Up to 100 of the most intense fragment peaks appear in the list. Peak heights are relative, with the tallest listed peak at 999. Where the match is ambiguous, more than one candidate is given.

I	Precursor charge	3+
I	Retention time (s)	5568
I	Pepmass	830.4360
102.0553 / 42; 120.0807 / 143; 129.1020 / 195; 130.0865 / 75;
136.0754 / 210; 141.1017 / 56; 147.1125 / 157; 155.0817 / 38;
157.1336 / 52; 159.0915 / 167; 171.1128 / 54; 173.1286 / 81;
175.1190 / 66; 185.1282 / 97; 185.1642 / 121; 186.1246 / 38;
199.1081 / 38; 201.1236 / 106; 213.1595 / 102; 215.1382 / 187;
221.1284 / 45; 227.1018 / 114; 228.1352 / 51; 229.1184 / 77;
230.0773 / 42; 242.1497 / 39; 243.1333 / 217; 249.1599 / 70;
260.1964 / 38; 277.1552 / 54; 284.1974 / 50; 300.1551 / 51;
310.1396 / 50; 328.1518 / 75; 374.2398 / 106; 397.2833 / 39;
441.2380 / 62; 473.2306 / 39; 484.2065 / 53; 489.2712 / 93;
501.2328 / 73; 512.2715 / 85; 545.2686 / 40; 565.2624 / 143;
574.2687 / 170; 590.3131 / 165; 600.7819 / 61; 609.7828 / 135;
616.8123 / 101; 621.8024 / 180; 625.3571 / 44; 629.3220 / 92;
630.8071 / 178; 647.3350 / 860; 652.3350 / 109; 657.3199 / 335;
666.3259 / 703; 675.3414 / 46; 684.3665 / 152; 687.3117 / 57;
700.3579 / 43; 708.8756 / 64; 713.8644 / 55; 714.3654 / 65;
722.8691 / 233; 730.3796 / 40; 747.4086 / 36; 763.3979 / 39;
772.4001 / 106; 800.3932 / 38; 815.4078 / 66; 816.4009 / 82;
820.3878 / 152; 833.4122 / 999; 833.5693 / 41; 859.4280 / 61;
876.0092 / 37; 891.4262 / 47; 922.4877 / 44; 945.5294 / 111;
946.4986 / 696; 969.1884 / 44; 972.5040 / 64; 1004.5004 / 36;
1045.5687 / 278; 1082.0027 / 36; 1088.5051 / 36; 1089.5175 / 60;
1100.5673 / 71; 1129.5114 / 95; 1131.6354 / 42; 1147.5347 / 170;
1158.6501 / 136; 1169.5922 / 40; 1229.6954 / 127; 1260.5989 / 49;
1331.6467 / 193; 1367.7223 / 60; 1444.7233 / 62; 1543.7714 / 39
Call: LENDGKYPETIALVLWGTDNIK
Confidence: 0.99
Modified residues: none
Theoretical neutral mass: 2488.2850 Da
Explained intensity: 75%
Taxon: Marchantia polymorpha
Precursor neutral mass: 2488.286 Da
Stretches of unproven order: L1-E2, N3-K6, P8-T10
Peak annotations: 102.06 is immonium E | 129.10 is y1-H2O | 130.09 is y1-NH3 | 136.08 is immonium Y | 147.11 is y1 | 157.13 is internal IA-CO | 159.09 is immonium W | 185.13 is internal IA | 185.16 is internal LV-CO | 186.12 is internal GK | 199.11 is internal PE-CO | 213.16 is internal LV | 215.14 is a2 | 227.10 is internal PE | 228.14 is internal NI | 230.08 is internal ND | 243.13 is b2 | 260.20 is y2 | 284.20 is internal ALV | 310.14 is internal PET-H2O | 328.15 is internal PET | 374.24 is y3 | 397.28 is internal IALV | 489.27 is y4 | 512.27 is internal PETIA | 565.26 is b10-H2O²⁺ | 574.27 is b10²⁺ | 590.31 is y5 | 621.80 is b11-H2O²⁺ | 625.36 is internal PETIAL | 629.32 is y6-H2O | 630.81 is b11²⁺ | 647.34 is y6 | 657.32 is b6 | 666.33 is b12²⁺ | 713.86 is b13-H2O²⁺ | 714.37 is b13-H2O²⁺ M+1 | 722.87 is b13²⁺ | 763.40 is b14-H2O²⁺ | 772.40 is b14²⁺ | 815.41 is y7-H2O | 820.39 is b7 | 833.41 is y7 | 946.50 is y8 | 1045.57 is y9 | 1129.51 is b10-H2O | 1147.53 is b10 | 1158.65 is y10 | 1229.70 is y11 | 1260.60 is b11 | 1331.65 is b12 | 1444.72 is b13

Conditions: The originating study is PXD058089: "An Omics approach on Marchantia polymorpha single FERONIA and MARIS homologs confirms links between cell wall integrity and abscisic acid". Organism of origin: Marchantia polymorpha. The study compares Marchantia polymorpha knock-down mutants of the FERONIA homolog (Mpfer-1) and the MARIS homolog (Mpmri-1) with wild-type Tak-1 and Tak-2 by transcriptomics and proteomics. It asks how these cell wall integrity components regulate defense and abscisic acid responses. Conditions of this sample: run type: fraction series; material: thallus with rhizoids; pooled conditions: Tak-1, Tak-2, Mpfer-1, Mpmri-1; extract: strong cation exchange fractionation; fraction: SCX fraction 8. The protein sample was treated with trypsin for digestion. Precursors were fragmented using HCD; instrument: Q Exactive Plus.